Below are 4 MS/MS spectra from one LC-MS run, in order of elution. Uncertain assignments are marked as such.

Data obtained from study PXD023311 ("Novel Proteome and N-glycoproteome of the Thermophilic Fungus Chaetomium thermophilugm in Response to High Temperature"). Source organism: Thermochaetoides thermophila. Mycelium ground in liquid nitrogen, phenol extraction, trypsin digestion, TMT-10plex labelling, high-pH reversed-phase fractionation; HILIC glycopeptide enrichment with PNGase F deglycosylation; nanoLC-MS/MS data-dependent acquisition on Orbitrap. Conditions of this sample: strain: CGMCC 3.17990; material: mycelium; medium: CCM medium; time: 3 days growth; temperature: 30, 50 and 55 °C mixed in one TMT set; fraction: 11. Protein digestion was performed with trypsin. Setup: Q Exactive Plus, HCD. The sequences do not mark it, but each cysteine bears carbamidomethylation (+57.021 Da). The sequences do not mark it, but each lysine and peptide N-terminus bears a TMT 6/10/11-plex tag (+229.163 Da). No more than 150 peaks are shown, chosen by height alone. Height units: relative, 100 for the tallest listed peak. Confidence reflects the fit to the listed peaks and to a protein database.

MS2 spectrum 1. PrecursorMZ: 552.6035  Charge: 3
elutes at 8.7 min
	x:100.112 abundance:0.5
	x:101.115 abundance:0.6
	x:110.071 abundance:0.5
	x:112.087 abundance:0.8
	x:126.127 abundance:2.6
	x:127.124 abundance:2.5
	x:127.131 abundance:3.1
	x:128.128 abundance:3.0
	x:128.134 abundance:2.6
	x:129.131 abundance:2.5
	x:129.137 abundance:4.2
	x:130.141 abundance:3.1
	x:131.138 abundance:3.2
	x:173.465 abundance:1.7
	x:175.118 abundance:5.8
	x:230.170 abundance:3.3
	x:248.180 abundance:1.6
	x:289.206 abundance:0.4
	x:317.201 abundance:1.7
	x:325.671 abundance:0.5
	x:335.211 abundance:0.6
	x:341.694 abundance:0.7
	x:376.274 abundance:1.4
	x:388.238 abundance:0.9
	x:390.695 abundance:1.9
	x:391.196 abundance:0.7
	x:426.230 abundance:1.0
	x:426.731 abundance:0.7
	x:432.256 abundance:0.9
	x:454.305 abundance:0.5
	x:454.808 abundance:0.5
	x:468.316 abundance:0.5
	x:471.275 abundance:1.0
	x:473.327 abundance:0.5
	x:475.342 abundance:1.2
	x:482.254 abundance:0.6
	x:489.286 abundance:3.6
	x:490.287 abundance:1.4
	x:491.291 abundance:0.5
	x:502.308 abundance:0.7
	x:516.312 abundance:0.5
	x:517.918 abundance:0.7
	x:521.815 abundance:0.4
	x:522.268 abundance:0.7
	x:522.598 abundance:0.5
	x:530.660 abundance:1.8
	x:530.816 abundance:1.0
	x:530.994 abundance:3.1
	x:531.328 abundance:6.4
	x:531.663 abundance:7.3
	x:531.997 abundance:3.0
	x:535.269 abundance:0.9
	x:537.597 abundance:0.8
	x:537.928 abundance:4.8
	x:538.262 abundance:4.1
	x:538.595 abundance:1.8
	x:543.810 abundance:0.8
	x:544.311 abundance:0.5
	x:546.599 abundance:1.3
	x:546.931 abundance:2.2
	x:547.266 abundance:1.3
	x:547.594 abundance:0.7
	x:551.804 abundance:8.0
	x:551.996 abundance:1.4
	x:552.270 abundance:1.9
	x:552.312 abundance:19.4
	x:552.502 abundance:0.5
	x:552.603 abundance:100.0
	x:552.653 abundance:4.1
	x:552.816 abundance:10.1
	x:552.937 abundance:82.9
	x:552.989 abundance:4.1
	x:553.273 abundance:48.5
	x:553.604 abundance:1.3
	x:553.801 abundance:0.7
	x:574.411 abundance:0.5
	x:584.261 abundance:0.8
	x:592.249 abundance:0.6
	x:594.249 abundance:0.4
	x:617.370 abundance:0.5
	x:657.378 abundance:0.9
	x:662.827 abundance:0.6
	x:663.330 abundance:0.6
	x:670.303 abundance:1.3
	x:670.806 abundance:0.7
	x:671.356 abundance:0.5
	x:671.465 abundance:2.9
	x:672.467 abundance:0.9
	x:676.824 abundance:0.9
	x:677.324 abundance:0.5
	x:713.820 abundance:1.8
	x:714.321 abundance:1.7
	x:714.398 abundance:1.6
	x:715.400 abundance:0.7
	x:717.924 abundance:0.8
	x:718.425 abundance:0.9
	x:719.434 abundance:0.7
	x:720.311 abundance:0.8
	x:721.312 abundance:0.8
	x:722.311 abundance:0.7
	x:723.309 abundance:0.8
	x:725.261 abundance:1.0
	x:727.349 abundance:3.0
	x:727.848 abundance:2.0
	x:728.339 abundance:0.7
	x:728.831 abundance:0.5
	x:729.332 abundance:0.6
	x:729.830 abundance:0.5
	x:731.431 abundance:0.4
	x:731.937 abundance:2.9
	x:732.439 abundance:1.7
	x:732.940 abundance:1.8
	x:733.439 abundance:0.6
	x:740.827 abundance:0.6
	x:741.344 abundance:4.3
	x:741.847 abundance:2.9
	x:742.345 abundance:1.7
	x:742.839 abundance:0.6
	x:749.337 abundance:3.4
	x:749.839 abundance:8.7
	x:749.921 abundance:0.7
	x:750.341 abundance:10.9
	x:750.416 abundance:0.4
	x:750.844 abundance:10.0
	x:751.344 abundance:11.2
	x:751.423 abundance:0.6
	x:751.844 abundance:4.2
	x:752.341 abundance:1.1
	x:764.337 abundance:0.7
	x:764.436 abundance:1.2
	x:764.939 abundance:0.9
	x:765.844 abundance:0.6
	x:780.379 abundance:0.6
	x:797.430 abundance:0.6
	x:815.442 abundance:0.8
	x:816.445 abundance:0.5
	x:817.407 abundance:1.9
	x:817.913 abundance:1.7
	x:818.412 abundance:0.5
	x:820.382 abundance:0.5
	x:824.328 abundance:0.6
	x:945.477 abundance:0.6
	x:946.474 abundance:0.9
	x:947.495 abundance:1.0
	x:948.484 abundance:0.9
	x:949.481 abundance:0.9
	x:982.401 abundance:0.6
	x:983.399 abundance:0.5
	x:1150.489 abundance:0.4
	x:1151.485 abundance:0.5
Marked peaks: -
Interpretation: unassigned

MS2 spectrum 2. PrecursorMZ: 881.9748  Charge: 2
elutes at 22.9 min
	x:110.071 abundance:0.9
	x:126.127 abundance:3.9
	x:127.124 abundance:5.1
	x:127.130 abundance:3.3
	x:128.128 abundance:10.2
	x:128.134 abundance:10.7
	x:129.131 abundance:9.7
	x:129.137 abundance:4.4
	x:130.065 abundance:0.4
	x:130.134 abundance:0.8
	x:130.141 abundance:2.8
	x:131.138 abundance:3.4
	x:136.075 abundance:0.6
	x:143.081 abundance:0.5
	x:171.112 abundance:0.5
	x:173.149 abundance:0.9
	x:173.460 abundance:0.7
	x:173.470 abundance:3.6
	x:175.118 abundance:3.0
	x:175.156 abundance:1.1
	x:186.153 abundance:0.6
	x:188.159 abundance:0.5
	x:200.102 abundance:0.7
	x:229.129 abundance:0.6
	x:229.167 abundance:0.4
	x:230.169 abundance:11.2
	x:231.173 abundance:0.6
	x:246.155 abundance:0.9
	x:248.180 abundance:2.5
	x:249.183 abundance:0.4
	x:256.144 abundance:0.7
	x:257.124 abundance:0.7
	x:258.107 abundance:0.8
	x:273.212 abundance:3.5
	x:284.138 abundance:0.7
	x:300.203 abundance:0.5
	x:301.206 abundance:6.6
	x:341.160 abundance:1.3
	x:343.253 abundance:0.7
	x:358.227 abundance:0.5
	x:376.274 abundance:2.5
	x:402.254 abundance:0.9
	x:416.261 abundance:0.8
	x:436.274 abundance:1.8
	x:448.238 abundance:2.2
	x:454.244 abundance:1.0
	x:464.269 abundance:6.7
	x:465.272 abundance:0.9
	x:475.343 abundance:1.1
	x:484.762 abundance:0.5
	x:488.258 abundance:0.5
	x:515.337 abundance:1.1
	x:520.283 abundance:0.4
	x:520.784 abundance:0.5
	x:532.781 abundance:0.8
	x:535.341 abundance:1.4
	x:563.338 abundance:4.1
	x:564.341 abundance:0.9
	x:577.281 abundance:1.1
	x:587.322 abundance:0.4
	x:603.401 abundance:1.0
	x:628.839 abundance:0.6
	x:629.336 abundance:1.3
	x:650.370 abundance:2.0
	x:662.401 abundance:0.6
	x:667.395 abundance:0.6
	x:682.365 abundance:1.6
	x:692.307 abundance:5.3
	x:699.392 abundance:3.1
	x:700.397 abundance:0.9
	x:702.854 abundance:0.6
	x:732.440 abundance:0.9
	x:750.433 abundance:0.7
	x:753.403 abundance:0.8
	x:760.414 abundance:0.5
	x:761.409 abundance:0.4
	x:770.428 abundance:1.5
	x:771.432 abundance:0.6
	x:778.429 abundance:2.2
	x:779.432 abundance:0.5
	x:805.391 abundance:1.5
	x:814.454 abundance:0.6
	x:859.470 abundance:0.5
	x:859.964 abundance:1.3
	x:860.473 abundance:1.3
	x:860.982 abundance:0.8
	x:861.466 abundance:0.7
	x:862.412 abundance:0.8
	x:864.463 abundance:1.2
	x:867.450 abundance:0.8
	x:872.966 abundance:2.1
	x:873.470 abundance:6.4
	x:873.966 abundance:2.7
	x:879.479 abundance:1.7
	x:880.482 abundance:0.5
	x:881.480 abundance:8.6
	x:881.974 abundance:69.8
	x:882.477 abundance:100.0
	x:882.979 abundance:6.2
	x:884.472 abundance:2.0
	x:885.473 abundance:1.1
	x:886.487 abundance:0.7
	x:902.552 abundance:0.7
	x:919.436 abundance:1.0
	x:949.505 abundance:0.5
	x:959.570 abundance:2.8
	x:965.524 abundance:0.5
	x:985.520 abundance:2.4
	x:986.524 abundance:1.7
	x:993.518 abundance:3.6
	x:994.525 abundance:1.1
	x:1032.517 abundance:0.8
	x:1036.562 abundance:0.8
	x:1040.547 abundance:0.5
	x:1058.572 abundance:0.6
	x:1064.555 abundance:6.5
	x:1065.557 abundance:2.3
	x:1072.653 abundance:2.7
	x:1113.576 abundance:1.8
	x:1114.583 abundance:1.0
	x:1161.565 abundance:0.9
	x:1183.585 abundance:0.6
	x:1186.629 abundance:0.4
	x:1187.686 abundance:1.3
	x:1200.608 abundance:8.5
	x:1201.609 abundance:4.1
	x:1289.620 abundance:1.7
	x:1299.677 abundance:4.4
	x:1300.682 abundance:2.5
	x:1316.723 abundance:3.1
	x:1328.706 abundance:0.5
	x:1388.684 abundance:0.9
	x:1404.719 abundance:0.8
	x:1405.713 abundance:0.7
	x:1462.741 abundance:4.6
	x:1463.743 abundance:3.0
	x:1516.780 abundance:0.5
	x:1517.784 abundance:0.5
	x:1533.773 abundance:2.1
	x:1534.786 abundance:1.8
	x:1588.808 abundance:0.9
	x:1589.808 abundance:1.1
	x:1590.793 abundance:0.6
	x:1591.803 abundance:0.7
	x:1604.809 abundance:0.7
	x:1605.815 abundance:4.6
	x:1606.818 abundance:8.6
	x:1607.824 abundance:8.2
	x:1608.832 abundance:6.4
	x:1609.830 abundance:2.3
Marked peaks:
- y1+, 175.118
- y2+, 246.155
- y4+, 416.261
- y6+, 699.392
- y7+, 770.428
- y8+, 884.472
- y9+, 985.520
- y10+, 1113.576
- y11+, 1200.608
- y12+, 1299.677
- y13+, 1462.741
- b1+, 301.206
- b2+, 464.269
- b3+, 563.338
- b4+, 650.370
- b5+, 778.429
- b6+, 879.479
- b7+, 993.518
- b8+, 1064.555
- b11+, 1404.719
- y2-NH3+, 229.129
- y6-NH3+, 682.365
- y7-NH3+, 753.403
- y8-NH3+, 867.450
- y11-NH3+, 1183.585
- b5-H2O+, 760.414
- b6-H2O+, 861.466
- a1+, 273.212
- a2+, 436.274
- a3+, 535.341
- a5+, 750.433
- a7+, 965.524
- a8+, 1036.562
- prec-H2O++, 872.966
- prec++, 881.974
- GI internal, 171.112
- PW-CO internal, 256.144
- PW internal, 284.138
- PWG internal, 341.160
- PWGI internal, 454.244
- immonium Y, 136.075
- intact tag, 230.169
- tag reporter, 126.127
- tag reporter, 127.124
- tag reporter, 127.130
- tag reporter, 128.128
- tag reporter, 128.134
- tag reporter, 129.131
- tag reporter, 129.137
- tag reporter, 130.134
- tag reporter, 130.141
- tag reporter, 131.138
- intact tag 13C, 231.173
- b2+ 13C, 465.272
- b3+ 13C, 564.341
- y6+ 13C, 700.397
- y7+ 13C, 771.432
- b5+ 13C, 779.432
- b6+ 13C, 880.482
- prec++ 13C, 882.477
- prec++ 13C2, 882.979
- y8+ 13C, 885.473
- y9+ 13C, 986.524
- b7+ 13C, 994.525
- b8+ 13C, 1065.557
- y10+ 13C, 1114.583
- y11+ 13C, 1201.609
- y12+ 13C, 1300.682
- b11+ 13C, 1405.713
- y13+ 13C, 1463.743
Interpretation: AYVSQTNAPWGIAR (0.99)
Species: Chaetomium thermophilum
Cleavage: one end was not made by the enzyme
Order taken from the database: P9-W10

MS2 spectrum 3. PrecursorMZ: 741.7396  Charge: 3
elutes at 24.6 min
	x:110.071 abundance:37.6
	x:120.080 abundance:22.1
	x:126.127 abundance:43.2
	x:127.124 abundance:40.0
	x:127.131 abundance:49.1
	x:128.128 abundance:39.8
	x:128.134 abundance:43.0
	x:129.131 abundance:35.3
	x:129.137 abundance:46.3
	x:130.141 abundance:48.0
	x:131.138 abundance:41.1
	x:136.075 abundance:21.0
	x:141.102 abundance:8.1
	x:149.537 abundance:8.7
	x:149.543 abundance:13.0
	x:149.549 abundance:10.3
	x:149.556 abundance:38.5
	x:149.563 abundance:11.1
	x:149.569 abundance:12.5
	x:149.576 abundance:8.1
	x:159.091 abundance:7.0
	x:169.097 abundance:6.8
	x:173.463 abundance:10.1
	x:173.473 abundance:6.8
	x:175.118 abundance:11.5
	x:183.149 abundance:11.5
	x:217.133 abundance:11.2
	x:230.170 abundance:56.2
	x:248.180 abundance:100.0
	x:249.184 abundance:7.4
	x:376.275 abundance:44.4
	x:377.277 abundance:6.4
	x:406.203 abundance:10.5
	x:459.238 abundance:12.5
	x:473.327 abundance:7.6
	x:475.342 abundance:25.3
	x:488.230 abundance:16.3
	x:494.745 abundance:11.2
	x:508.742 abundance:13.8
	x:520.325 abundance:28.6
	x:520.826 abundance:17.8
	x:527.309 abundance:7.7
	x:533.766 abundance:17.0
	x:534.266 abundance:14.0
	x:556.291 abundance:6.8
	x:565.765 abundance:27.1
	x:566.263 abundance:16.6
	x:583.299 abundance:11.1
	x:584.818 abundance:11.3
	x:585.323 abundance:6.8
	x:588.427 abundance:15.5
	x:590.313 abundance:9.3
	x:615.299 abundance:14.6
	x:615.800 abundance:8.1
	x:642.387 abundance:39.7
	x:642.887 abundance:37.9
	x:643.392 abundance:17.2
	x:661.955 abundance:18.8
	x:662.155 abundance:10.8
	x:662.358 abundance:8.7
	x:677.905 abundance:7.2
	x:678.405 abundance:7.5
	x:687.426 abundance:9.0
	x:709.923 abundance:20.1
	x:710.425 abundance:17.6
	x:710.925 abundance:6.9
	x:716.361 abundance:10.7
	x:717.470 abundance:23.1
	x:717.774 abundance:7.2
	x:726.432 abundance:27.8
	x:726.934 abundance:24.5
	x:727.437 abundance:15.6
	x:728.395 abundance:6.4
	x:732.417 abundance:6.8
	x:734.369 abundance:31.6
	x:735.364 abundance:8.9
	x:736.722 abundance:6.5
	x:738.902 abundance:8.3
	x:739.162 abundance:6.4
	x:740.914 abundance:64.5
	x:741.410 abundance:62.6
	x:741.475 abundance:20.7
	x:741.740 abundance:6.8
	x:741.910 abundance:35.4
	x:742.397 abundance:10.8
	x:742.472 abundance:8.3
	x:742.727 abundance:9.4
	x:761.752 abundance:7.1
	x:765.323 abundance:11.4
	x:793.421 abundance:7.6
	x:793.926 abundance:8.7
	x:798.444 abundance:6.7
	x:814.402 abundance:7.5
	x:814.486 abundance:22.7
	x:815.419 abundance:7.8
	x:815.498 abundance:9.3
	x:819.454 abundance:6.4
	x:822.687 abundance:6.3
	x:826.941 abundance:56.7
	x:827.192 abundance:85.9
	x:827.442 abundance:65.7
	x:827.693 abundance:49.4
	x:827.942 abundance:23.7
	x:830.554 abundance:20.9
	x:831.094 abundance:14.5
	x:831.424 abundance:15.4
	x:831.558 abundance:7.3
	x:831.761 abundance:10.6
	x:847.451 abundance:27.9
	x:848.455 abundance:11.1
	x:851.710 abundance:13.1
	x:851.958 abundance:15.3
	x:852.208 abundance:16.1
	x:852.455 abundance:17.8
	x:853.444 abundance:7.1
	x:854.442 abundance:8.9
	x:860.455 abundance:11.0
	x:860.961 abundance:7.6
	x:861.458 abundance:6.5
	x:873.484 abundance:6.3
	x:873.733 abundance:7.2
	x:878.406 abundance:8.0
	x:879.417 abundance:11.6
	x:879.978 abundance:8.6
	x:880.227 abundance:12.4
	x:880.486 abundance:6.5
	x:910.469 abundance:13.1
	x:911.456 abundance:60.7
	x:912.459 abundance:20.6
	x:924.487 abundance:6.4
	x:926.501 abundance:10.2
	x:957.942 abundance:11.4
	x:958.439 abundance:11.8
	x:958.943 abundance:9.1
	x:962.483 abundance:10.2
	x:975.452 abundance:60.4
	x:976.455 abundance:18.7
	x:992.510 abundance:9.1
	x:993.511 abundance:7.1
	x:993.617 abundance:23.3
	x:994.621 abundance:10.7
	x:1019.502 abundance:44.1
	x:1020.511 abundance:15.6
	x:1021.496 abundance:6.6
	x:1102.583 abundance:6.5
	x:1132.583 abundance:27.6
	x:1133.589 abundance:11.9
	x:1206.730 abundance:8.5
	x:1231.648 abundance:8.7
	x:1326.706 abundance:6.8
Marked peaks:
- y1+, 376.275
- y2+, 475.342
- y3+, 588.427
- y4+, 717.470
- y5+, 830.554
- y6+, 993.617
- y8+, 1206.730
- b4+, 716.361
- b5+, 879.417
- b6++, 508.742
- b7++, 565.765
- b8++, 615.299
- b5-CH4SO+, 815.419
- prec+++, 741.410
- immonium H, 110.071
- immonium Y, 136.075
- intact tag, 230.170
- tag reporter, 126.127
- tag reporter, 127.124
- tag reporter, 127.131
- tag reporter, 128.128
- tag reporter, 128.134
- tag reporter, 129.131
- tag reporter, 129.137
- tag reporter, 130.141
- tag reporter, 131.138
- y1+ 13C, 377.277
- b7++ 13C, 566.263
- b8++ 13C, 615.800
- prec+++ 13C, 741.740
- y5+ 13C, 831.558
- y6+ 13C, 994.621
Interpretation: M(+15.99)QPNYHNVYIELVK at M+1 (0.99)
Species: Chaetomium thermophilum
Order taken from the database: M1-N4

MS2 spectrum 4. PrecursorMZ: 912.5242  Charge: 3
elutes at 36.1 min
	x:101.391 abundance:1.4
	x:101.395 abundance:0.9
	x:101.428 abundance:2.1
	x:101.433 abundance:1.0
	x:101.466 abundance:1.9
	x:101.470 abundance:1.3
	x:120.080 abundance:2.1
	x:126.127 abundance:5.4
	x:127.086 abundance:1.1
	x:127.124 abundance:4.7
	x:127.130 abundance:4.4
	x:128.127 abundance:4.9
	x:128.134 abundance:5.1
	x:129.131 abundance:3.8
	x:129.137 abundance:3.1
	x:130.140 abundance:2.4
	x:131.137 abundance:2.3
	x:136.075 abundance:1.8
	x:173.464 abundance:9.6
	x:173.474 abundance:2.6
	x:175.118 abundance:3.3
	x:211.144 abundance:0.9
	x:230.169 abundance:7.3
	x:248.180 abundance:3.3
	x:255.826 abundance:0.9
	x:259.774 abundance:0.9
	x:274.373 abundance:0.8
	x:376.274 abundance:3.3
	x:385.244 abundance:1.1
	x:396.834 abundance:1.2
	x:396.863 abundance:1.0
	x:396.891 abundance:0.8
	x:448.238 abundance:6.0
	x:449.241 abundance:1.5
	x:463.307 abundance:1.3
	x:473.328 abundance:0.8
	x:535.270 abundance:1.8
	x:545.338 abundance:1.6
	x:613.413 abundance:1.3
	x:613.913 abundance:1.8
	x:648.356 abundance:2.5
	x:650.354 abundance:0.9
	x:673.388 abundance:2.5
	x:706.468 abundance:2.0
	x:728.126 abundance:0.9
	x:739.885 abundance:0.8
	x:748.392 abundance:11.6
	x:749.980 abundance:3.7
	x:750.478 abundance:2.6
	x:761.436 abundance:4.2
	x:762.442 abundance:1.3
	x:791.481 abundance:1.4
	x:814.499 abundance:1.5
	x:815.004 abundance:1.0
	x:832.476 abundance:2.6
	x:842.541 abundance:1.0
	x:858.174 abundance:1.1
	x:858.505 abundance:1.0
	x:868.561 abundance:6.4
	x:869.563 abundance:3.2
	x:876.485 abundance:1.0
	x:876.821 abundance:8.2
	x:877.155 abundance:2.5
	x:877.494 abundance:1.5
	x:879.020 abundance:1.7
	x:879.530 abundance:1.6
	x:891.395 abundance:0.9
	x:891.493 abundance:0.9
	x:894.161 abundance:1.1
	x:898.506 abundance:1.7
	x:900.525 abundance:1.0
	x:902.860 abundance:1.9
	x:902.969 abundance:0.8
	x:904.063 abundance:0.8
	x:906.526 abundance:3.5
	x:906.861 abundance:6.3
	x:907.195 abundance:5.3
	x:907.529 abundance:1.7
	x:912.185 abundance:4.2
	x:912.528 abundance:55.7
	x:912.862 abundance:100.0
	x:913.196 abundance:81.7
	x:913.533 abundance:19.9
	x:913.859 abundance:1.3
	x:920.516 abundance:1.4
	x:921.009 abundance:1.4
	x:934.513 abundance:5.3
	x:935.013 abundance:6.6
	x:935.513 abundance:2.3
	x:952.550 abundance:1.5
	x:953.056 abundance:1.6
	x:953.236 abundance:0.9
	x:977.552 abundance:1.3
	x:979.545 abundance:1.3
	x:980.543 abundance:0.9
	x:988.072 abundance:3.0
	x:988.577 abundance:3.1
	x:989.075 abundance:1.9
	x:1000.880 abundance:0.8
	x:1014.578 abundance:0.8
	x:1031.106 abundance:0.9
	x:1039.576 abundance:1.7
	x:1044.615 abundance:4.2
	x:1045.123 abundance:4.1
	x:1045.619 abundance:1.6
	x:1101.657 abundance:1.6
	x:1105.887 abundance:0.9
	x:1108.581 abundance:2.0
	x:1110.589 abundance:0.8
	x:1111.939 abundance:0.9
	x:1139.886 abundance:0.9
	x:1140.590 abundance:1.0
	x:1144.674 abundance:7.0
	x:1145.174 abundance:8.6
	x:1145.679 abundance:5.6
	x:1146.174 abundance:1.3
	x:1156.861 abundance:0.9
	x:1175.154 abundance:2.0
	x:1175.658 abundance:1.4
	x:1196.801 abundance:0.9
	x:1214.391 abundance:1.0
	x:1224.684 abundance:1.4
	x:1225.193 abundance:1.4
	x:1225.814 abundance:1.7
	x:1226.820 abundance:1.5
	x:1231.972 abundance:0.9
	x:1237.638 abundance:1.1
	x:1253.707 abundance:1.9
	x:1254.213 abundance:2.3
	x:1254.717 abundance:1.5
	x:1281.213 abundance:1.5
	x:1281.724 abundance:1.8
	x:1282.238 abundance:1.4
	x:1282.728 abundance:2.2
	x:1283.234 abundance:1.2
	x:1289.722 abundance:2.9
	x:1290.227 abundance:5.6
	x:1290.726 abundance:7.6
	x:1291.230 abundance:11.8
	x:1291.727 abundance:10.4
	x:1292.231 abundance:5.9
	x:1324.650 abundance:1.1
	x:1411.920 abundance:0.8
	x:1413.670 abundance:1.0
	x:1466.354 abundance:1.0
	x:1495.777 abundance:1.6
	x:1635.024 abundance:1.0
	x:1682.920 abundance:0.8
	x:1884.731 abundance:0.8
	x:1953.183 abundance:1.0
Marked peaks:
- y1+, 175.118
- y5+, 545.338
- y8+, 868.561
- y9+, 1225.814
- y9++, 613.413
- y11+, 1411.920
- y11++, 706.468
- y12++, 749.980
- y13++, 814.499
- y14++, 879.020
- y15++, 952.550
- y16++, 988.072
- y17++, 1044.615
- y19++, 1144.674
- b1+, 448.238
- b2+, 535.270
- b3+, 648.356
- b4+, 761.436
- b5+, 832.476
- b6+, 979.545
- b7+, 1108.581
- b8+, 1237.638
- b9+, 1324.650
- b12++, 934.513
- b14++, 1039.576
- b17++, 1175.154
- b18++, 1224.684
- prec-H2O+++, 906.526
- prec+++, 912.528
- SILA internal, 385.244
- immonium F, 120.080
- intact tag, 230.169
- tag reporter, 126.127
- tag reporter, 127.124
- tag reporter, 127.130
- tag reporter, 128.127
- tag reporter, 128.134
- tag reporter, 129.131
- tag reporter, 129.137
- tag reporter, 130.140
- tag reporter, 131.137
- b1+ 13C, 449.241
- y9++ 13C, 613.913
- y12++ 13C, 750.478
- b4+ 13C, 762.442
- y13++ 13C, 815.004
- y8+ 13C, 869.563
- y14++ 13C, 879.530
- prec-H2O+++ 13C, 906.861
- prec-H2O+++ 13C2, 907.195
- prec-H2O+++ 13C3, 907.529
- prec+++ 13C, 912.862
- prec+++ 13C2, 913.196
- prec+++ 13C3, 913.533
- b12++ 13C, 935.013
- b12++ 13C2, 935.513
- y15++ 13C, 953.056
- b6+ 13C, 980.543
- y16++ 13C, 988.577
- y16++ 13C2, 989.075
- y17++ 13C, 1045.123
- y17++ 13C2, 1045.619
- y19++ 13C, 1145.174
- y19++ 13C2, 1145.679
- y19++ 13C3, 1146.174
- b17++ 13C, 1175.658
- b18++ 13C, 1225.193
- y9+ 13C, 1226.820
Interpretation: W(+31.99)SILAFEESSVKPIISAVLR (0.90)
Species: Chaetomium thermophilum
Order taken from the database: S10-V11, P13-I14, S16-A17